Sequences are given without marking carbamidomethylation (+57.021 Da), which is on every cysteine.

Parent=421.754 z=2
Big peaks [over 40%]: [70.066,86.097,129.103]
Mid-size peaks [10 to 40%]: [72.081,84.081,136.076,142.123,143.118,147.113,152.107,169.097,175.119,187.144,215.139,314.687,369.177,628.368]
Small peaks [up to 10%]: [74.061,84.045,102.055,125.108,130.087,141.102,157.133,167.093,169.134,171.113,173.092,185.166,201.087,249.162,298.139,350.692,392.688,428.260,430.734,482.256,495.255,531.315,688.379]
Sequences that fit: {"LTPAEAIK": 0.90}
Modifications: none
Formula: C38H67N9O12
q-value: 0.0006
Fragment assignments: Imm-L/I at 86.097; y1-H2O at 129.103; Imm-P at 70.066; y6^2+ at 314.687; a2 at 187.144; Imm-K-NH3 at 84.081; PAEA internal at 369.177; b2 at 215.139; y6 at 628.368; PA internal at 169.097; y1 at 147.113; y5 at 531.315; AE-CO internal at 173.092; PAE internal at 298.139; PA-CO internal at 141.102; Imm-E at 102.055; Imm-T at 74.061; AE internal at 201.087; Imm-E-H2O at 84.045; y1-NH3 at 130.087

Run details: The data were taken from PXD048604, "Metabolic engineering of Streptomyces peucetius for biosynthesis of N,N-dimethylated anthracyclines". Biological source: Streptomyces peucetius subsp. caesius. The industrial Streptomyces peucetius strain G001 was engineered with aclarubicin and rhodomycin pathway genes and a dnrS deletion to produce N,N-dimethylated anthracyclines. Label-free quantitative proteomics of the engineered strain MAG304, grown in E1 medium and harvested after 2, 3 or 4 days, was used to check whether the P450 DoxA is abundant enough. The proteins underwent trypsin digestion. The mass spectrometer used was Q Exactive HF, with HCD as the fragmentation method.